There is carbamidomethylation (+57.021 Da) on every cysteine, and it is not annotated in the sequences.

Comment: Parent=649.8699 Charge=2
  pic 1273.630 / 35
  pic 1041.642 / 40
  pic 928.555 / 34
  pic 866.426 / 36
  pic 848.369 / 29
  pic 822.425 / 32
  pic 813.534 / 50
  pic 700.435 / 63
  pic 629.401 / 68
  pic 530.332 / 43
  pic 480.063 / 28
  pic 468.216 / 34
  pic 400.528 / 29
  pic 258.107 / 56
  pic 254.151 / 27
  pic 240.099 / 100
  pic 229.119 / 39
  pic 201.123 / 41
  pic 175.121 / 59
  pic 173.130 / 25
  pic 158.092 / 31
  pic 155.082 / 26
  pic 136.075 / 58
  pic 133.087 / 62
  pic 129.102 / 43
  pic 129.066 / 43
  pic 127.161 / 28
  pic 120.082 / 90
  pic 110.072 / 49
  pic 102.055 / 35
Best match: EQLDLAVELLR
Posterior probability: 0.99
Formula: C57H99N15O19
Theoretical neutral mass: 1297.7242 Da
Intensity explained: 52%
Bonds covered: 7 of 10
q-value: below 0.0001
Measured neutral mass: 1297.725 Da
Identified fragments:
  pic 1273.630 / 35 "?"
  pic 1041.642 / 40 "y9"
  pic 928.555 / 34 "y8"
  pic 866.426 / 36 "?"
  pic 848.369 / 29 "?"
  pic 822.425 / 32 "?"
  pic 813.534 / 50 "y7"
  pic 700.435 / 63 "y6"
  pic 629.401 / 68 "y5"
  pic 530.332 / 43 "y4"
  pic 480.063 / 28 "?"
  pic 468.216 / 34 "b4-H2O"
  pic 400.528 / 29 "?"
  pic 258.107 / 56 "b2"
  pic 254.151 / 27 "?"
  pic 240.099 / 100 "b2-H2O"
  pic 229.119 / 39 "LD internal"
  pic 201.123 / 41 "LD-CO internal"
  pic 175.121 / 59 "y1"
  pic 173.130 / 25 "?"
  pic 158.092 / 31 "y1-NH3"
  pic 155.082 / 26 "?"
  pic 136.075 / 58 "?"
  pic 133.087 / 62 "?"
  pic 129.102 / 43 "?"
  pic 129.066 / 43 "?"
  pic 127.161 / 28 "?"
  pic 120.082 / 90 "?"
  pic 110.072 / 49 "?"
  pic 102.055 / 35 "a1"

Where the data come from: Organism of origin: Mycobacterium tuberculosis. Conditions of this sample: material: cells; medium: Middlebrook 7H9 with OADC; extract: whole-cell lysate, in-gel trypsin digest. Enzyme used for proteolysis: trypsin. The data come from Q Exactive.